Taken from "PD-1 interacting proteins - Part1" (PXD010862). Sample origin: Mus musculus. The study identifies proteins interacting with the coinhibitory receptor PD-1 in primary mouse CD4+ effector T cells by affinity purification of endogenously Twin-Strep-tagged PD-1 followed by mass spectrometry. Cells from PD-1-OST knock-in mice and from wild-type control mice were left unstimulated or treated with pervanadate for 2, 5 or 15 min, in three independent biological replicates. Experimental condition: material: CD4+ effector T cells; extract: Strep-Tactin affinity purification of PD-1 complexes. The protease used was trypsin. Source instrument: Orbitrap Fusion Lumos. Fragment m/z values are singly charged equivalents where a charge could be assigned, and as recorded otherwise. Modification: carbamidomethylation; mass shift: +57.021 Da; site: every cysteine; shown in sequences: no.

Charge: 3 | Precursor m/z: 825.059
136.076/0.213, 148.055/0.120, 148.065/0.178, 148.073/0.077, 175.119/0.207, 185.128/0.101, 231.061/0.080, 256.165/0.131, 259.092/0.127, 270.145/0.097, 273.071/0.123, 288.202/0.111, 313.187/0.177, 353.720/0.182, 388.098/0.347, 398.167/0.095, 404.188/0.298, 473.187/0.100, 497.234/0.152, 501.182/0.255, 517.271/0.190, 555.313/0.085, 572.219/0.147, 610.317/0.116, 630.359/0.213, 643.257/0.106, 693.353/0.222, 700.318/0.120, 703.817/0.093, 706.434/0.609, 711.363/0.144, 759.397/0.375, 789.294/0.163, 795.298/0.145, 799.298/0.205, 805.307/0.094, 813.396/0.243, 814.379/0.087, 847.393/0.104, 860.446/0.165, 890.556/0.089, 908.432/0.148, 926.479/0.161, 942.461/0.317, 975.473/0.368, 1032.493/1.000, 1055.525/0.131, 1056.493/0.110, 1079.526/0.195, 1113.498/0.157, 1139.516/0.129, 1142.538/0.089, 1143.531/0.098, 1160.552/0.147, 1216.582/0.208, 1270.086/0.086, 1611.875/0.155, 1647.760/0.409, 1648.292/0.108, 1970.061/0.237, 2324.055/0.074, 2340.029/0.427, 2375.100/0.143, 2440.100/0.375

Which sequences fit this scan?
IAQLEEELEEEQGN(+0.98)TELINDR 99%

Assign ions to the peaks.
175.119 is y1, 185.128 is b2, 313.187 is b3, 404.188 is y3, 517.271 is y4, 555.313 is b5, 630.359 is y5, 759.397 is y6, 813.396 is b7, 860.446 is y7, 926.479 is b8, 975.473 is y8, 1032.493 is y9, 1055.525 is b9, 1142.538 is y10-H2O, 1143.531 is y10-NH3, 1160.552 is y10

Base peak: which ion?
The peak at m/z 1032.493 comes from y9, that is, the last 9 residues (GNTELINDR), charge 1+.

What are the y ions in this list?
y1, y3, y4, y5, y6, y7, y8, y9 and y10.